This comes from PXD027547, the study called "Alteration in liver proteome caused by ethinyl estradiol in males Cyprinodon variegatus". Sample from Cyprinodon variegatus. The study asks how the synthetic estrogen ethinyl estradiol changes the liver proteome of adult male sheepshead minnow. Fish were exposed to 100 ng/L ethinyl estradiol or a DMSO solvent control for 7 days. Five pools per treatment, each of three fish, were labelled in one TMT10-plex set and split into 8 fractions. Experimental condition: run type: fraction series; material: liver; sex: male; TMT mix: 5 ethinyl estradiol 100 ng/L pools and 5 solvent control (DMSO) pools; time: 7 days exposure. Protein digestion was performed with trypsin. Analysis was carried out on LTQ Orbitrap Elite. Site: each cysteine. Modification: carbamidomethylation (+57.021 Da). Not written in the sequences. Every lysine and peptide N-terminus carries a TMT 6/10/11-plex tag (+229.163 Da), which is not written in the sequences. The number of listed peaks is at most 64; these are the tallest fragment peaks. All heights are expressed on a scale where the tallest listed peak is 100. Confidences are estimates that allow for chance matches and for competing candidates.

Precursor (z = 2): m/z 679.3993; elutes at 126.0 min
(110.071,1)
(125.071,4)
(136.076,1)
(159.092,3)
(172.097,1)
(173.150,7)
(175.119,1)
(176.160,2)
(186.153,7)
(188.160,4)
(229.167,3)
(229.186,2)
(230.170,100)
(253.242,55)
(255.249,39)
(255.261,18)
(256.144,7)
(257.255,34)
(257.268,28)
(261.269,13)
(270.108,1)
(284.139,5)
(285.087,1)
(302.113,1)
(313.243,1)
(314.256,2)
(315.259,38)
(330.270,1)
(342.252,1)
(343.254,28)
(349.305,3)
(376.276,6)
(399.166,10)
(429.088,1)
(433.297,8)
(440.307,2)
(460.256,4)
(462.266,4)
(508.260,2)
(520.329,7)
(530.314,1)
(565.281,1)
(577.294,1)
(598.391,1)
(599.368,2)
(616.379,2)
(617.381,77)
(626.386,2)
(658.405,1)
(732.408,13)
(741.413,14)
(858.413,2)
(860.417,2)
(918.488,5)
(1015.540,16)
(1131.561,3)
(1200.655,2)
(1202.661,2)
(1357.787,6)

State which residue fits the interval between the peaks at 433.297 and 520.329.
A gap of 87.032 fits serine (S), residue mass 87.032.

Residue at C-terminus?
K, lysine.

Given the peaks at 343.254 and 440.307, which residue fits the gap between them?
The match is proline (P): gap 97.053, residue mass 97.053.

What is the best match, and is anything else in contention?
LPWDPSGK
Confidence in the match: confident

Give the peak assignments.
- 159.09: immonium W
- 230.17: intact tag
- 315.26: a1
- 343.25: b1
- 376.28: y1
- 399.17: int PWD
- 433.30: y2
- 440.31: b2
- 520.33: y3
- 598.39: a3
- 599.37: y4-H2O
- 617.38: y4
- 626.39: b3
- 732.41: y5
- 741.41: b4
- 918.49: y6
- 1015.54: y7
- 1357.79: precursor